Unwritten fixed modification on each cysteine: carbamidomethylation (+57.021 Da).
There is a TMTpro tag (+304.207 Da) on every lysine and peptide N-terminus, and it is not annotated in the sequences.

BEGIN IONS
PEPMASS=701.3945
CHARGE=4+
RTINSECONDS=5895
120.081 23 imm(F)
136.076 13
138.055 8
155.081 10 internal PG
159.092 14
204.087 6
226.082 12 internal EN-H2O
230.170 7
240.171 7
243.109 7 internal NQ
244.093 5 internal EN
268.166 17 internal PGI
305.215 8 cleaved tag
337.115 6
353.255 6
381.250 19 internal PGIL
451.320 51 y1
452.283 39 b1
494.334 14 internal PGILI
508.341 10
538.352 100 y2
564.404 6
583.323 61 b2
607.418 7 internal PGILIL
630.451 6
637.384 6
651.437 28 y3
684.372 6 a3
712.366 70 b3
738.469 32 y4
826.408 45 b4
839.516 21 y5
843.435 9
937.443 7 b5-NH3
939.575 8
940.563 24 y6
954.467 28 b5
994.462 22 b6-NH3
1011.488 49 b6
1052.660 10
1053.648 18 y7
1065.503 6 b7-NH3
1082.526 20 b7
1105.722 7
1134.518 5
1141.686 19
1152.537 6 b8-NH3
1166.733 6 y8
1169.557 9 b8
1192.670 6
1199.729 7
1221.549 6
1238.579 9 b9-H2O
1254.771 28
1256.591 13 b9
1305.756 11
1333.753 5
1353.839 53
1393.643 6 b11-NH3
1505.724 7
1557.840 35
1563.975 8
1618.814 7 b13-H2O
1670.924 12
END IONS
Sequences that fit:
#1 FMENQGASSPGILILTTSLSK: very strong, 99%
Mods: only the fixed ones
Elemental formula: C112[13C]14H210N26[15N]4O38S
Cleavages seen: 17 of 20
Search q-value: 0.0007
Measured neutral mass: 2801.549 Da
Order taken from the database: P10-L13

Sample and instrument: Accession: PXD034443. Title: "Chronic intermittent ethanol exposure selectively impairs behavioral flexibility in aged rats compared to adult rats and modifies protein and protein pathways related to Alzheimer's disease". The sample was sourced from Rattus norvegicus. Conditions of this sample: material: hippocampus; time: young adult (8 weeks old at start); tmt mix: ethanol gavage and water gavage rats; fraction: 18. Enzymatic digestion was performed using trypsin. The spectra were recorded on Q Exactive HF.